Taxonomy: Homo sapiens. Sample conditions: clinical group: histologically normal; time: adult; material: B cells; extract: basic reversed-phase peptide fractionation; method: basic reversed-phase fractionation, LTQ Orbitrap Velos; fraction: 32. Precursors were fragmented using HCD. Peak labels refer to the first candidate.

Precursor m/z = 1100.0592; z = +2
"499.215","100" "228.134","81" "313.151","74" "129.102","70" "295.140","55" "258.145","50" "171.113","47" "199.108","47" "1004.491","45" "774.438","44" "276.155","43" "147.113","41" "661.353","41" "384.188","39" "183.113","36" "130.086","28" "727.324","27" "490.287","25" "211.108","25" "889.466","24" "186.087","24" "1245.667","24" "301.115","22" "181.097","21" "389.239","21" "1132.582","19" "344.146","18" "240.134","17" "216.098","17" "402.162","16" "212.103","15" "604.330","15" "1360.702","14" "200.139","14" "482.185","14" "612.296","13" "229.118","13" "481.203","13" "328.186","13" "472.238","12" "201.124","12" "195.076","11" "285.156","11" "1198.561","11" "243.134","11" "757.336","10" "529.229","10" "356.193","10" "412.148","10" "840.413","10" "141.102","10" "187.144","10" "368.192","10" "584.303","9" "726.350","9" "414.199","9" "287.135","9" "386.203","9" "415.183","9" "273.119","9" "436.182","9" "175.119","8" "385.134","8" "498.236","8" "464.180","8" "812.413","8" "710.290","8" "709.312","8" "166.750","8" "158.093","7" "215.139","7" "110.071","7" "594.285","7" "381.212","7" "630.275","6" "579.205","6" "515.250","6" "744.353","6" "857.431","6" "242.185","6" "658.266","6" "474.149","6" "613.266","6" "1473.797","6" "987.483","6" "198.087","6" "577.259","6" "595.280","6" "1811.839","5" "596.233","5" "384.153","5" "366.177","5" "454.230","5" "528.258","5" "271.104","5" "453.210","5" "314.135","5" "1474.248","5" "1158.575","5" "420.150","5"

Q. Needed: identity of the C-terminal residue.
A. K = lysine.

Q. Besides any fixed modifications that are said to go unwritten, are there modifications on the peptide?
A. No, nothing to report.

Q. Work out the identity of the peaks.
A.
129.102  y1-18
130.086  y1-17
147.113  y1
200.139  a2
211.108  b2-17
228.134  b2
258.145  y2-18
273.119  internal GNT
276.155  y2
285.156  internal LGN
287.135  internal TNA
295.140  internal NPT-18
301.115  internal NAD
313.151  internal NPT
344.146  internal DID
384.188  internal PTNA
386.203  internal LGNT
389.239  y3
402.162  internal TNAD
414.199  internal NADI
415.183  internal ADID
472.238  internal DLKD
490.287  y4
499.215  internal PTNAD
594.285  b6-17
604.330  y5
612.296  internal PTNADI
661.353  y6
709.312  b7-17
774.438  y7
889.466  y8
1004.491  y9
1132.582  y10
1245.667  y11
1360.702  y12

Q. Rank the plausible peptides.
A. INPTNADIDLKDDLGNTLEK (0.99)

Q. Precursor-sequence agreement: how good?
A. The calculated m/z is 1100.0606, so the error is -1.3 ppm.

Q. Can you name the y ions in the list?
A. y1, y2, y3, y4, y5, y6, y7, y8, y9, y10, y11 and y12.

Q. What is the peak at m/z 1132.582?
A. The peak at m/z 1132.582 comes from y10, that is, the last 10 residues (KDDLGNTLEK), charge 1+.

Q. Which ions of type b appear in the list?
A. b2.